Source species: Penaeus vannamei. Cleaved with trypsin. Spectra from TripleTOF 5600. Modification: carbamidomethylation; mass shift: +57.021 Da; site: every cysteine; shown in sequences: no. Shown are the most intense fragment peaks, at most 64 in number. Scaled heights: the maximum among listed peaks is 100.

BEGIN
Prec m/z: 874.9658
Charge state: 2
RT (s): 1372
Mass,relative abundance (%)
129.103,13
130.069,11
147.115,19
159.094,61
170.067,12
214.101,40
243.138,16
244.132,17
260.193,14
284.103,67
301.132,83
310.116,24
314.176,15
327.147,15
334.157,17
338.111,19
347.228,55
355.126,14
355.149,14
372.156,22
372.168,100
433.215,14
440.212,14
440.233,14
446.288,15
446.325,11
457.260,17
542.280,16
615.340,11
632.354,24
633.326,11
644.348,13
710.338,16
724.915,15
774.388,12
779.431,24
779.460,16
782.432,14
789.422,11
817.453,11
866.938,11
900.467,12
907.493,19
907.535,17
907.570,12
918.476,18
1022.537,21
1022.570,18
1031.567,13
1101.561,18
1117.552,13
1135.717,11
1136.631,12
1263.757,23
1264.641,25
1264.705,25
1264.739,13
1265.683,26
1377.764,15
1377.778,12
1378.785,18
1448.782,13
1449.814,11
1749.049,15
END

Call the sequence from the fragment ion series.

Precursor record: m/z 874.9658 | charge 2+ | neutral mass 1747.917 Da.

From the C-terminus, the y series, with water plus one proton (19.018) as its origin:
y1 147.115: +128.097 = K
y2 260.193: +113.078 = L/I
y3 347.228: +87.035 = S
y4 446.288: +99.060 = V
y5 632.354: +186.066 = W
y6 779.431: +147.077 = F
y7 907.535: +128.104 = K
y8 1022.570: +115.035 = D
y10 1264.705: +242.135 = perhaps E + L/I, or K + N (order unknown)
y11 1377.778: +113.073 = L/I
Interval from the last y ion to the full peptide (MH+): 371.15 = a gap, left open

The b-ion series, read from the N-terminus, with a start of 1.007 (one proton):
b2 301.132: +300.125 = perhaps H + Y, or N + W (order unknown)
b3 372.168: +71.036 = A
b ion 1117.552: +745.384 = a gap, left open

Putting the steps together: <300.125>AL<242.135>DKFWVSLK. This is not a full sequence. I and L are not distinguished.

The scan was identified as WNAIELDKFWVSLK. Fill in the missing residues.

300.125 = WN (calculated 300.122)
242.135 = EL (calculated 242.127)
The whole peptide comes to 1747.930 Da, against 1747.917 measured.

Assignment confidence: 99%
Fragment annotation: 147.115 = y1 | 260.193 = y2 | 347.228 = y3 | 446.288 = y4 | 632.354 = y5 | 779.431 = y6 | 907.535 = y7 | 1022.570 = y8 | 1264.705 = y10 | 1377.778 = y11 | 1448.782 = y12 | 724.915 = y12 2+ | 301.132 = b2 | 372.168 = b3 | 1117.552 = b9 | 129.103 = y1-H2O | 615.340 = y5-NH3 | 284.103 = b2-NH3 | 355.149 = b3-NH3 | 710.338 = b6-NH3 | 243.138 = internal IE | 244.132 = internal DK | 334.157 = internal FW | 159.094 = imm(W) | 1378.785 = y11 isotope